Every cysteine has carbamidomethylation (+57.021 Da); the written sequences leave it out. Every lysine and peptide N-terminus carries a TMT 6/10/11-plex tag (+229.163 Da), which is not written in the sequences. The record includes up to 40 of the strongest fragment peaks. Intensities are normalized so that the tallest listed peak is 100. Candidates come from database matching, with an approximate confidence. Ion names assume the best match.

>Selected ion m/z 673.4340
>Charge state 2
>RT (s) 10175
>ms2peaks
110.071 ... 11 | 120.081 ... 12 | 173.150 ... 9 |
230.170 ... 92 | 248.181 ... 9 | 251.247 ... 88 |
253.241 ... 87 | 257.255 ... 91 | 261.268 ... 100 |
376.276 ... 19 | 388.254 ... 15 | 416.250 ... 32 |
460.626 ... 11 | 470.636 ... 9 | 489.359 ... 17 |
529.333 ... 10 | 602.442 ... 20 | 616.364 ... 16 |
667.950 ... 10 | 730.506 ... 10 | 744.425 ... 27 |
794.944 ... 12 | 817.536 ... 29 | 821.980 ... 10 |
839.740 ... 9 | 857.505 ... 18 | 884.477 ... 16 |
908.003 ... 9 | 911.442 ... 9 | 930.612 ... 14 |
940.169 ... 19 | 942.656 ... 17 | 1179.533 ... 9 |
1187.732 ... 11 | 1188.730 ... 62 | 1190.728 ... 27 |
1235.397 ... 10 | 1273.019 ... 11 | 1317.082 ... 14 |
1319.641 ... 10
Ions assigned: y(1)+ +K (376.28), y(2)+ +L (489.36), y(3)+ +I (602.44), y(4)+ +Q (730.51), y(5)+ +S (817.54), y(6)+ +L (930.61), b(1)+ +W (416.25), b(2)+ +L (529.33), b(3)+ +S (616.36), b(4)+ +Q (744.43), b(5)+ +I (857.51), a(1)+ (388.25), tag ion (230.17)
Proposed sequence: WLSQILK (0.99)
Mods: only the fixed ones | Molecular formula: C59[13C]8H110N12[15N]2O14 | Monoisotopic mass: 1344.8535 Da | Mass error: -0.0 ppm | Bond coverage: 6 of 6 | Measured neutral mass: 1344.853 Da | Residues whose order the peaks leave open: none

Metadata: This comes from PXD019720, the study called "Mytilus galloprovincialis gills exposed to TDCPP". Sample organism: Mytilus galloprovincialis. Sample details: run type: fraction series; material: gills; mixed conditions: control, solvent control (acetone) and TDCPP 10 µg/L at 7 and 28 days; extract: high pH reversed-phase peptide fraction; fraction: fraction 8. Digestion enzyme: trypsin. MS used: LTQ Orbitrap Elite.